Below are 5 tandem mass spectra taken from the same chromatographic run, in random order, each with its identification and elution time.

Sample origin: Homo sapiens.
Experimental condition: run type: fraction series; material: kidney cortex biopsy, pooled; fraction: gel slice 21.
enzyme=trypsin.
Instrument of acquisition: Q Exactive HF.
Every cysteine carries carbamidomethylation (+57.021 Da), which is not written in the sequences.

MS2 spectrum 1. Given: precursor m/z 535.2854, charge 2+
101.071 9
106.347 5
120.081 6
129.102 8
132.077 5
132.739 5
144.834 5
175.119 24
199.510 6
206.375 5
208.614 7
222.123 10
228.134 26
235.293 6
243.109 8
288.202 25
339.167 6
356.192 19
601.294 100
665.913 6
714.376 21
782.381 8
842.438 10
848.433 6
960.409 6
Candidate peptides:
1) INQLPEAER | 99%
Labelled peaks:
m/z 175.12: y1
m/z 601.29: y5
m/z 714.38: y6
m/z 842.44: y7
m/z 228.13: b2
m/z 356.19: b3
m/z 339.17: b3-NH3
m/z 243.11: internal-NQ
m/z 101.07: imm Q
RT (min): 30.3

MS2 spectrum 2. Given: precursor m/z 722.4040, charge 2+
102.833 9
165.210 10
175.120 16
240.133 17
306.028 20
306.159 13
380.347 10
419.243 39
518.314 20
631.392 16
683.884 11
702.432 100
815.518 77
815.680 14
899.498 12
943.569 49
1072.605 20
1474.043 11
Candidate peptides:
1) GSLNEQIALVLMR | 99%
Labelled peaks:
m/z 175.12: y1
m/z 306.16: y2
m/z 419.24: y3
m/z 518.31: y4
m/z 631.39: y5
m/z 702.43: y6
m/z 815.52: y7
m/z 943.57: y8
m/z 1072.61: y9
m/z 240.13: b3-H2O
RT (min): 65.1

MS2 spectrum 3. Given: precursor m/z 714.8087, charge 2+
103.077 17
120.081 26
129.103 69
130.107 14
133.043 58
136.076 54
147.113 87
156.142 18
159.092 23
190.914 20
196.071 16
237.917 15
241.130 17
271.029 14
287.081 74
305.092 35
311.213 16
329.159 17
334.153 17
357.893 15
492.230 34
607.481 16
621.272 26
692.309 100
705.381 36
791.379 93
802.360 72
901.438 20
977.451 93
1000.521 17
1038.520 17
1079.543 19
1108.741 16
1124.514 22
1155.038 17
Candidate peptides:
1) GSCFWVAESEEK | 99%
Labelled peaks:
m/z 147.11: y1
m/z 492.23: y4
m/z 621.27: y5
m/z 692.31: y6
m/z 791.38: y7
m/z 977.45: y8
m/z 1124.51: y9
m/z 305.09: b3
m/z 129.10: y1-H2O
m/z 287.08: b3-H2O
m/z 334.15: internal-FW
m/z 120.08: imm F
m/z 133.04: imm C(cam)
m/z 159.09: imm W
m/z 130.11: y1-H2O 13C
RT (min): 45.2

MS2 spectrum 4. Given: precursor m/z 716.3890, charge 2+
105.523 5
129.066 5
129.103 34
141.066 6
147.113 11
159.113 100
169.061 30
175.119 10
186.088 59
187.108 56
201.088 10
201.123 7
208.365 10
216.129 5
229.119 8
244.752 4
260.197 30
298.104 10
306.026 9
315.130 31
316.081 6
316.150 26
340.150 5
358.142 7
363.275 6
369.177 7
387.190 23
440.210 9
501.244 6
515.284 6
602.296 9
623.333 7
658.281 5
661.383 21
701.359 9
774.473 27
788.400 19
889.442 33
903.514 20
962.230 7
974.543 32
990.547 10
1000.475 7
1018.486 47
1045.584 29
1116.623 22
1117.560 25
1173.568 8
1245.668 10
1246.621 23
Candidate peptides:
1) SVEAAAELSAKDLK | 99%
Labelled peaks:
m/z 147.11: y1
m/z 260.20: y2
m/z 661.38: y6
m/z 774.47: y7
m/z 903.51: y8
m/z 974.54: y9
m/z 1045.58: y10
m/z 1116.62: y11
m/z 1245.67: y12
m/z 623.33: y12(2+)
m/z 187.11: b2
m/z 316.15: b3
m/z 387.19: b4
m/z 129.10: y1-H2O
m/z 369.18: b4-H2O
m/z 440.21: b5-H2O
m/z 159.11: a2
m/z 201.09: internal-EA
m/z 201.12: internal-LS
m/z 229.12: internal-VE
Looks chimeric with: GQEVETSVTYYR [z=2] - y1 175.12, b2 186.09, b3 315.13, y3 501.24, y4 602.30, y5 701.36, y7 889.44, y8 1018.49
RT (min): 37.8

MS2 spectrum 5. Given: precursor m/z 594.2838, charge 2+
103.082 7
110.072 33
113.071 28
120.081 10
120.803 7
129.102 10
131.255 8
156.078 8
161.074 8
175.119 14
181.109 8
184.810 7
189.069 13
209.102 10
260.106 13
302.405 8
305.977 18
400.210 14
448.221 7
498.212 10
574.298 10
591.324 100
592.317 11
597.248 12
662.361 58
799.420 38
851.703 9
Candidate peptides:
1) GMAEHAPATFR | 99%
Labelled peaks:
m/z 175.12: y1
m/z 591.32: y5
m/z 662.36: y6
m/z 799.42: y7
m/z 400.21: y7(2+)
m/z 189.07: b2
m/z 260.11: b3
m/z 597.25: b6
m/z 574.30: y5-NH3
m/z 161.07: a2
m/z 181.11: internal-HA-CO
m/z 209.10: internal-HA
m/z 110.07: imm H
m/z 120.08: imm F
RT (min): 29.1